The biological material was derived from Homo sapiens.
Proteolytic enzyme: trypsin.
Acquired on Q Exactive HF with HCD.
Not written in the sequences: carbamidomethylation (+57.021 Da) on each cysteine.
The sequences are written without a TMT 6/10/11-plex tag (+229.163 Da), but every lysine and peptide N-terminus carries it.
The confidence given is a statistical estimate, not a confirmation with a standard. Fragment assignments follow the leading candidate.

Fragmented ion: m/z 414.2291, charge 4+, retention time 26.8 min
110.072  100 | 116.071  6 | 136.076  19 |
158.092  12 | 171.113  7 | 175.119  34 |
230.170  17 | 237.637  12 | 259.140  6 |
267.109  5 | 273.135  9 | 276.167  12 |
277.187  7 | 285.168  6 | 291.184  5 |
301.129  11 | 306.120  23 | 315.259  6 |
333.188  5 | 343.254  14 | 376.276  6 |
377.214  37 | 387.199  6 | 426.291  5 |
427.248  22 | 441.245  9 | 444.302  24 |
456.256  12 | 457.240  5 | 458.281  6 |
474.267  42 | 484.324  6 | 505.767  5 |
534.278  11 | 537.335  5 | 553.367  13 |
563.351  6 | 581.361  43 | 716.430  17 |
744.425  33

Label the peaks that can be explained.
mz,ion
175.119,y1
276.167,y2
377.214,y3
474.267,y4
237.637,y4²⁺
343.254,b1
444.302,b2
581.361,b3
291.184,b3²⁺
744.425,b4
441.245,b5²⁺
505.767,b6²⁺
534.278,b7²⁺
158.092,y1-NH3
259.140,y2-NH3
456.256,y4-H2O
457.240,y4-NH3
426.291,b2-H2O
563.351,b3-H2O
315.259,a1
553.367,a3
716.430,a4
171.113,internal GL
267.109,internal HE
273.135,internal HY-CO
301.129,internal HY
110.072,imm. H
136.076,imm. Y
230.170,cleaved tag

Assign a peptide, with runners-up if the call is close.
LTHYHEGLPTTR
P(correct): 0.99